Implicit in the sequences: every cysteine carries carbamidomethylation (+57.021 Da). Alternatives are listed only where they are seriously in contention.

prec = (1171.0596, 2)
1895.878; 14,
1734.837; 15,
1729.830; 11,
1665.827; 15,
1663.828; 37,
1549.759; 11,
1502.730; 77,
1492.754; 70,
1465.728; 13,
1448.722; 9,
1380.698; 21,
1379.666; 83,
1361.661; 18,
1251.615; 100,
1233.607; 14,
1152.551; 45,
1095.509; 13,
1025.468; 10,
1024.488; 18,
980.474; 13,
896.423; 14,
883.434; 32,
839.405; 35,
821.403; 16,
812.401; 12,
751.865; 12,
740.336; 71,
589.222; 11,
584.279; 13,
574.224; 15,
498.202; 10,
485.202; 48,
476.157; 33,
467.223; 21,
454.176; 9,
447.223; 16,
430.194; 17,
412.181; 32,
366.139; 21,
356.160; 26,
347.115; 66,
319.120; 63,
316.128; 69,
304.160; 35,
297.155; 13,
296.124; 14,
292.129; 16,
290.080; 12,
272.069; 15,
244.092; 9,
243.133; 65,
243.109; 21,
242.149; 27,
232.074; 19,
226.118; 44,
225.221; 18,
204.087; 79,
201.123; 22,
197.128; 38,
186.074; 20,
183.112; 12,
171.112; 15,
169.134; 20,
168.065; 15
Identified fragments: 447.22 y3, 1502.73 y14, 290.08 b2, 740.34 b6, 839.41 b7, 896.42 b8, 1024.49 b9, 1095.51 b10, 1152.55 b11, 1251.62 b12, 1379.67 b13, 1492.75 b14, 1549.76 b15, 1663.83 b16, 1734.84 b17, 243.13 y2-18, 272.07 b2-18, 821.40 b7-18, 1233.61 b12-18, 1361.66 b13-18, 171.11 int. IG, 183.11 int. IS-18, 201.12 int. IS, 232.07 int. AC, 242.15 int. QI, 243.11 int. GNA, 316.13 int. WE, 319.12 int. CW-28, 347.12 int. CW, 476.16 int. CWE
Proposed sequence: ECISIHVGQAGVQIGNACWEL
How sure: very high
Competing matches: none found
Modifications: only the fixed ones | Molecular formula: C100H157N29O32S2 | Calculated mass: 2340.0991 Da | Error: +2.4 ppm | Cleavages seen: 14 of 20 | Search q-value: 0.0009 | Measured neutral mass: 2340.105 Da | Cleavage: one end was not made by the enzyme

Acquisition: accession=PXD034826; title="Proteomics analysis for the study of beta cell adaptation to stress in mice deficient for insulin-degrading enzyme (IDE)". Species: Mus musculus. Proteins were proteolysed with trypsin. These spectra were measured on timsTOF. Peaks come from MaxQuant's processed lists, in which most multiply charged fragments are given as 1+.